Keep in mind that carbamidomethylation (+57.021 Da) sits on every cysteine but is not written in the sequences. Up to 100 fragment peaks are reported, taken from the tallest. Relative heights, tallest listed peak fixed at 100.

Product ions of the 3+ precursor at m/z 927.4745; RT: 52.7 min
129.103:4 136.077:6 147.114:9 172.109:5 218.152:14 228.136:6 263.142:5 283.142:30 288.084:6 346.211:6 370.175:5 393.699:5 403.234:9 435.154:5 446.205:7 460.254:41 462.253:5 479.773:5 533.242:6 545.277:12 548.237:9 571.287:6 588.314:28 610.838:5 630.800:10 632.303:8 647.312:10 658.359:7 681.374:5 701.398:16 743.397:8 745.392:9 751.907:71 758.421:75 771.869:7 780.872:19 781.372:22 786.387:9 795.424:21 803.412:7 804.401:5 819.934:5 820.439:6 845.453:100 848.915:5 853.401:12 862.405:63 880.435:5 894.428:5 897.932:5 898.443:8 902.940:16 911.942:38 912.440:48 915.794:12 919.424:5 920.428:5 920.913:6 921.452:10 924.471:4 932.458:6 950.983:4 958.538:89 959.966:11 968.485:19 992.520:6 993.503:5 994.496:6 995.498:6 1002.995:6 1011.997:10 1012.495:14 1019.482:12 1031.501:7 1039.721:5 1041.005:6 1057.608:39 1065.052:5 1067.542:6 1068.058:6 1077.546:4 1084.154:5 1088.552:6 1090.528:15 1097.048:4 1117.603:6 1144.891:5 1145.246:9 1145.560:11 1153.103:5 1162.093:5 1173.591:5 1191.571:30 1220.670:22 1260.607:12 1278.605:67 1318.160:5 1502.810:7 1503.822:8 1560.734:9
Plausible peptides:
* DGDFLVRESATSPGQYVLSGLQGGQAK	confident, 99%
Modified residues: none | Molecular formula: C120H190N34O42 | Error: +8.6 ppm | From protein: SHC-transforming protein 4 (SHC4, Q6S5L8) | Protein positions: 543-569 | Measured neutral mass: 2779.402 Da
Marked peaks: 147.114 -> y1 | 218.152 -> y2 | 346.211 -> y3 | 403.234 -> y4 | 460.254 -> y5 | 588.314 -> y6 | 701.398 -> y7 | 758.421 -> y8 | 845.453 -> y9 | 958.538 -> y10 | 479.773 -> y10^2+ | 1057.608 -> y11 | 1220.670 -> y12 | 610.838 -> y12^2+ | 1502.810 -> y15 | 751.907 -> y15^2+ | 795.424 -> y16^2+ | 288.084 -> b3 | 435.154 -> b4 | 548.237 -> b5 | 647.312 -> b6 | 803.412 -> b7 | 932.458 -> b8 | 1019.482 -> b9 | 1090.528 -> b10 | 1191.571 -> b11 | 1278.605 -> b12 | 1560.734 -> b15 | 780.872 -> b15^2+ | 862.405 -> b16^2+ | 911.942 -> b17^2+ | 968.485 -> b18^2+ | 1011.997 -> b19^2+ | 1097.048 -> b21^2+ | 129.103 -> y1-H2O | 571.287 -> y6-NH3 | 743.397 -> y15-NH3^2+ | 786.387 -> b7-NH3 | 393.699 -> b7-NH3^2+ | 1260.607 -> b12-H2O | 630.800 -> b12-H2O^2+ | 771.869 -> b15-H2O^2+ | 853.401 -> b16-H2O^2+ | 902.940 -> b17-H2O^2+ | 959.966 -> b18-NH3^2+ | 1002.995 -> b19-H2O^2+ | 1031.501 -> b20-H2O^2+ | 263.142 -> internal-YV | 283.142 -> internal-PGQ | 370.175 -> internal-SPGQ | 446.205 -> internal-PGQY | 545.277 -> internal-PGQYV | 658.359 -> internal-PGQYVL | 136.077 -> immonium Y | 781.372 -> b15^2+ M+1 | 912.440 -> b17^2+ M+1 | 1012.495 -> b19^2+ M+1 | 1503.822 -> y15 M+1

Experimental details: The biological source of the sample is Homo sapiens. Digested with trypsin. Fragmentation by HCD.